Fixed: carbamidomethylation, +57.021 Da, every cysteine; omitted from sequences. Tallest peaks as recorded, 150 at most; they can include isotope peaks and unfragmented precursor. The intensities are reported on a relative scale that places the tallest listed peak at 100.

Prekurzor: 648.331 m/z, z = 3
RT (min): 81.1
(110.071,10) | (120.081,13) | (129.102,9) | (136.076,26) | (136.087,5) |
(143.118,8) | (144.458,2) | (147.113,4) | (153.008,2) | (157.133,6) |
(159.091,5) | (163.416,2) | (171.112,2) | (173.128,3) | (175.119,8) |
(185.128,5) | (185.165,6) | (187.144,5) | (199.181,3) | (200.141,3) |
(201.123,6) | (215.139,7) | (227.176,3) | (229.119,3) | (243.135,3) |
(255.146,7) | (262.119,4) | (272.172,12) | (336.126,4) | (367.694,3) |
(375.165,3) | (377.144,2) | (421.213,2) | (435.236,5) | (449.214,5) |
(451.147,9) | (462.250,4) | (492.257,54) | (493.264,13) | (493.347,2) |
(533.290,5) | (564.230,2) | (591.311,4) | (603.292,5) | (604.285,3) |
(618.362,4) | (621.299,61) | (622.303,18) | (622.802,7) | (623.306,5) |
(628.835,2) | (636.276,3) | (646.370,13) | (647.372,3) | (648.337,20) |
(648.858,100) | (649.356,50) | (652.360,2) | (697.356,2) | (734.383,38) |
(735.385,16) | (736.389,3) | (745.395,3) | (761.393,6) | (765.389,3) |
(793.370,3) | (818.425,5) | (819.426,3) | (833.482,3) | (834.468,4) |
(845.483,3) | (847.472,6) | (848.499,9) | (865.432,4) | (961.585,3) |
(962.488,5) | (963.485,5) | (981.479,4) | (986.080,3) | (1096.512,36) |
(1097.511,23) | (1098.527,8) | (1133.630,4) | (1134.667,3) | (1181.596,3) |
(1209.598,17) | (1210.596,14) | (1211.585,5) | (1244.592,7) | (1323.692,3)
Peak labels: y1 (175.119), y2 (272.172), y3 (435.236), y4 (492.257), y5 (621.299), y6 (734.383), y6++ (367.694), y7 (847.472), y8 (962.488), b3 (462.250), b4 (533.290), b5 (646.370), b6 (761.393), b7 (818.425), b8 (981.479), b9 (1096.512), b10 (1209.598), y2-NH3 (255.146), y5-H2O (603.292), b8-H2O (963.485), a10 (1181.596), internal AL-CO (157.133), internal AL (185.128), internal IL-CO (199.181), internal LN(deam)-CO (201.123), internal LE-CO (215.139), internal IL (227.176), internal LN(deam) (229.119), internal LE (243.135), internal N(deam)GYD (451.147), immonium F (120.081), immonium Y (136.076), immonium W (159.091), y4 13C (493.264), y5 13C (622.303), y5 13C2 (623.306), b5 13C (647.372), y6 13C (735.385), y6 13C2 (736.389), b7 13C (819.426), b9 13C (1097.511), b10 13C (1210.596)
Likeliest peptide: KFWALN(deam)GYDILEGYPR
Assignment confidence: high
Close rivals: none
PTMs: deamidation on N6
Theoretical neutral mass: 1941.9625 Da
Matched intensity: 58%
Source protein: Collagenase 3 (Mmp13, P33435)
Position in protein: 354-369
Protein's organism: Mus musculus
Observed mass: 1941.971 Da
Order not shown by the fragments: K1-W3

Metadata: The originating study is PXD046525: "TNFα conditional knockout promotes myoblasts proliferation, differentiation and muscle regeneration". The specimen is from Mus musculus. The sample: material: primary myoblasts; genotype: floxed control (Tnf flox); time: 2 days differentiation; extract: cytoplasmic protein fraction. Protein cleavage by trypsin. Which instrument and fragmentation? Orbitrap Exploris 480 and HCD.